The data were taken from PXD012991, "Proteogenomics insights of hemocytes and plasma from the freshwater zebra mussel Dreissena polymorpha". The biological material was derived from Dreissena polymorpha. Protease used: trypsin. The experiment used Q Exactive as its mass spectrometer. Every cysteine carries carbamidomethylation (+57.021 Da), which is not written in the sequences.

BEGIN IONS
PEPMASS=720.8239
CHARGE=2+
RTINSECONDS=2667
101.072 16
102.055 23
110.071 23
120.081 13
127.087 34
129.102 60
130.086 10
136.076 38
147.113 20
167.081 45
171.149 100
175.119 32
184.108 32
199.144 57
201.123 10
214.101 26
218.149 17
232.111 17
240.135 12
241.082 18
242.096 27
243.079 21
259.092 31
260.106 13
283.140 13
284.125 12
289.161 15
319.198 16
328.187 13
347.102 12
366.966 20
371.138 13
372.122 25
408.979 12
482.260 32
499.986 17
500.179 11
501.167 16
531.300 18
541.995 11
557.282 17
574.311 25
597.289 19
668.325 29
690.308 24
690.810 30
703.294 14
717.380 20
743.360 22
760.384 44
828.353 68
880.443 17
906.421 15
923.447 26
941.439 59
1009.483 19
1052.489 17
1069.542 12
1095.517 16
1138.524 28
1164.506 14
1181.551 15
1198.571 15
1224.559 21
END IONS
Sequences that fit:
* QMEEYWNK[Carbamyl]NR, probability 90%
Theoretical neutral mass: 1439.6252 Da
Intensity explained: 27%
Organism: Dreissena polymorpha
Observed mass: 1439.633 Da
Fragment matches: 101.072 [a1] | 102.055 [immonium E] | 136.076 [immonium Y] | 175.119 [y1] | 232.111 [a2] | 242.096 [b2-18] | 243.079 [b2-17] | 260.106 [b2] | 289.161 [y2] | 371.138 [b3-18] | 372.122 [b3-17] | 500.179 [b4-18] | 501.167 [b4-17] | 557.282 [y4-17] | 743.360 [y5-17] | 760.384 [y5] | 906.421 [y6-17] | 923.447 [y6] | 1052.489 [y7] | 1164.506 [y8-17]